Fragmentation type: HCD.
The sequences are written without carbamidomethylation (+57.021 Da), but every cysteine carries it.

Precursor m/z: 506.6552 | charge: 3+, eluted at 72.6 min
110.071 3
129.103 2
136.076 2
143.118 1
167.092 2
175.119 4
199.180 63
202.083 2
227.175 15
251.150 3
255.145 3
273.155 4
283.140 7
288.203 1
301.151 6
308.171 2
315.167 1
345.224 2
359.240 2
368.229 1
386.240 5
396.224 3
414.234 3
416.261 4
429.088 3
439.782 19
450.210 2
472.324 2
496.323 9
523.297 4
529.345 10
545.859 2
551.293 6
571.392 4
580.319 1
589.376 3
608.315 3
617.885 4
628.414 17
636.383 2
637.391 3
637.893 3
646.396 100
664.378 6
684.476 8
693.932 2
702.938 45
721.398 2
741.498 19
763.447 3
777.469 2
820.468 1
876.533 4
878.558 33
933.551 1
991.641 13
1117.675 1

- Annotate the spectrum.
  345.224: y3, 416.261: y4, 529.345: y5, 628.414: y6, 741.498: y7, 878.558: y8, 439.782: y8 2+, 991.641: y9, 496.323: y9 2+, 545.859: y10 2+, 589.376: y11 2+, 617.885: y12 2+, 646.396: y13 2+, 702.938: y14 2+, 227.175: b2, 777.469: b8, 637.391: y13-H2O 2+, 693.932: y14-H2O 2+, 199.180: a2, 202.083: internal GGS, 251.150: internal LH, 301.151: internal GGSV, 315.167: internal LGGS, 110.071: Imm-H, 637.893: y13-H2O 2+ isotope

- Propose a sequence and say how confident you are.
  1. ILGGSVLHLVLALRG | 99%